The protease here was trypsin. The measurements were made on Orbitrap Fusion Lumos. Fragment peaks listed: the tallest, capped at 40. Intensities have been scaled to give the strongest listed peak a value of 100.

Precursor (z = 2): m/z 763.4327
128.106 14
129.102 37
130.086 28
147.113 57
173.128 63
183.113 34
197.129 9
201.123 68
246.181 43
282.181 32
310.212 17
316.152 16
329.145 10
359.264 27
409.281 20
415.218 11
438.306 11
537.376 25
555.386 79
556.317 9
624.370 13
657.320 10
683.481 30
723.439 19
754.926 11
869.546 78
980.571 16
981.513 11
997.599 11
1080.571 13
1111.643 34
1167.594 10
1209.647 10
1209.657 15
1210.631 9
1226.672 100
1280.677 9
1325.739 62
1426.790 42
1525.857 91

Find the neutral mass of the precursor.
1524.851 Da = 2 × (m/z − 1.00728).

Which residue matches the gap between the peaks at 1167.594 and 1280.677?
The distance between the peaks is 113.083, which fits the residue mass of leucine or isoleucine (L/I), 113.084.

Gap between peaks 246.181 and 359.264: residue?
The gap amounts to 113.083; the matching residue is leucine or isoleucine (L/I) at residue mass 113.084.

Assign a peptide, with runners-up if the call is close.
VTVDNQGEKPVLVK
Confidence: confident, 99%

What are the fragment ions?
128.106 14 ?
129.102 37 y(1)-H2O
130.086 28 y(1)-NH3
147.113 57 y(1)
173.128 63 a(2)
183.113 34 b(2)-H2O
197.129 9 int. PV
201.123 68 b(2)
246.181 43 y(2)
282.181 32 b(3)-H2O
310.212 17 int. PVL
316.152 16 int. TVD
329.145 10 int. VDN
359.264 27 y(3)
409.281 20 int. PVLV
415.218 11 b(4)
438.306 11 int. KPVL
537.376 25 ?
555.386 79 y(5)
556.317 9 ?
624.370 13 ?
657.320 10 b(6)
683.481 30 y(6)
723.439 19 ?
754.926 11 precursor-NH3(2+)
869.546 78 y(8)
980.571 16 y(9)-NH3
981.513 11 ?
997.599 11 y(9)
1080.571 13 ?
1111.643 34 y(10)
1167.594 10 b(11)
1209.647 10 y(11)-NH3
1209.657 15 ?
1210.631 9 ?
1226.672 100 y(11)
1280.677 9 b(12)
1325.739 62 y(12)
1426.790 42 y(13)
1525.857 91 precursor

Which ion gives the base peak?
You are looking at y(11) at m/z 1226.672, which corresponds to the last 11 residues (DNQGEKPVLVK), charge 1+.